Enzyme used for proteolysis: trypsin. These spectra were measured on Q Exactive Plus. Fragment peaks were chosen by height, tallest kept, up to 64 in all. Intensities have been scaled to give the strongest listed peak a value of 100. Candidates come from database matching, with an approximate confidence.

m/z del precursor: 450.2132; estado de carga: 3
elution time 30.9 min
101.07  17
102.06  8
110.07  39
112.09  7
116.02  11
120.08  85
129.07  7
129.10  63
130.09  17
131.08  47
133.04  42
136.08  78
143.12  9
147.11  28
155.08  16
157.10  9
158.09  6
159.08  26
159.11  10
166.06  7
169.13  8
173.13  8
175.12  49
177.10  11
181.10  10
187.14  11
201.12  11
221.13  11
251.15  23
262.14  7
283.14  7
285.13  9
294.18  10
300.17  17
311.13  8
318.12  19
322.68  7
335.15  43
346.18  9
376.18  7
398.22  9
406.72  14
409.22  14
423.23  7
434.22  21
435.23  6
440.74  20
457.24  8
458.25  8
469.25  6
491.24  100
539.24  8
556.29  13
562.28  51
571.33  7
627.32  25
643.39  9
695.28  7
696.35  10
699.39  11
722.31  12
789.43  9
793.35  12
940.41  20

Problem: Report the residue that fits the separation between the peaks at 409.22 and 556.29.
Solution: Observed difference: 147.07. Matching residue: phenylalanine (F). Residue mass: 147.07.

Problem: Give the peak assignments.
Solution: y1+ at 175.12, y2+ at 335.15, y3+ at 434.22, y4+ at 491.24, y5+ at 562.28, y6+ at 722.31, y7+ at 793.35, y8+ at 940.41, y9++ at 539.24, b2+ at 159.08, b4+ at 409.22, b5+ at 556.29, b6+ at 627.32, y1-NH3+ at 158.09, y2-NH3+ at 318.12, a2+ at 131.08, AG-CO internal at 101.07, AG internal at 129.07, GV-CO internal at 129.10, GV internal at 157.10, LH internal at 251.15, HF internal at 285.13, LHF internal at 398.22, ALHF internal at 469.25, imm. H at 110.07, imm. R-NH3 at 112.09, imm. F at 120.08, imm. C(cam) at 133.04

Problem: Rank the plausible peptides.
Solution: SALHFAC[Carbamidomethyl]AGVC[Carbamidomethyl]R
P(correct): 0.99

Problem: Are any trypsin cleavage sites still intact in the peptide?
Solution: No.